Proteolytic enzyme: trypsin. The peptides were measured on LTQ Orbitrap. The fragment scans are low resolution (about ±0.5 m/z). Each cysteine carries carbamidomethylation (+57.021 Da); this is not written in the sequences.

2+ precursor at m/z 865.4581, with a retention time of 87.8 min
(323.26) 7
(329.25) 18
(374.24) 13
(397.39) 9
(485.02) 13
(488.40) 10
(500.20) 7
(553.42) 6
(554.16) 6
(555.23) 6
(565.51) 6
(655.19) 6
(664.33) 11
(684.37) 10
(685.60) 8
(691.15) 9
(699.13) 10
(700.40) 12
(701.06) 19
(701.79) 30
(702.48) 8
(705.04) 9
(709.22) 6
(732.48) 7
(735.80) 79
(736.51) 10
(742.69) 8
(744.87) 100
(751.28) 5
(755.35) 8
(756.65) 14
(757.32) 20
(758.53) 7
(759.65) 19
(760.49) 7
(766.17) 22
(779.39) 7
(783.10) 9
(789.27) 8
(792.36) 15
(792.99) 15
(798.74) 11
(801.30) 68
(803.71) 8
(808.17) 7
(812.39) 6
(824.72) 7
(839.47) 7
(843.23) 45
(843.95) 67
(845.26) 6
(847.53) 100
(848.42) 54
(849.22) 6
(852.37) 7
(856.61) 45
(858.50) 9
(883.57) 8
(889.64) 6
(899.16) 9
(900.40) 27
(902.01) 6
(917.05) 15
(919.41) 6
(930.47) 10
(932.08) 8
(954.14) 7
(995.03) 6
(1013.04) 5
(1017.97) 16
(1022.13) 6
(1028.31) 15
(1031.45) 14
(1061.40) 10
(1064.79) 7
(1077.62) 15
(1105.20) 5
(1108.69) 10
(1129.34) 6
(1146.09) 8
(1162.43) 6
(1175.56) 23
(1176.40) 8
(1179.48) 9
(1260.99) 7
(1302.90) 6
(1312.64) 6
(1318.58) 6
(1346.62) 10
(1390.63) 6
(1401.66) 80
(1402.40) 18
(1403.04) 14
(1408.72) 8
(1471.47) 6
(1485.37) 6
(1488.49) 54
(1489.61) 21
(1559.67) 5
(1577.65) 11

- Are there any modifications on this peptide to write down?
  Yep: a heavy SILAC label on K15.

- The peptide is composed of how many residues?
  Length: 15 residues.

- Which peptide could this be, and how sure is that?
  LQSPEFQSLFTEGLK[+6.0201] [very strong]

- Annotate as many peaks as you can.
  {"323.26": "y3", "329.25": "b3", "553.42": "y5", "555.23": "b5", "684.37": "b6-H2O", "700.40": "y6", "701.79": "y12^2", "735.80": "y13-H2O^2", "744.87": "y13^2", "812.39": "b7-H2O", "856.61": "parent-H2O^2", "900.40": "y8", "1028.31": "y9", "1175.56": "y10", "1176.40": "y10 isotope", "1390.63": "b12-NH3", "1401.66": "y12", "1488.49": "y13", "1489.61": "y13 isotope", "1559.67": "b14-H2O", "1577.65": "b14"}

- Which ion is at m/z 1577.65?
  That's b14 at m/z 1577.65, in other words the first 14 residues (LQSPEFQSLFTEGL), charge 1+.

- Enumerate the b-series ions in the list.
  b3, b5 and b14.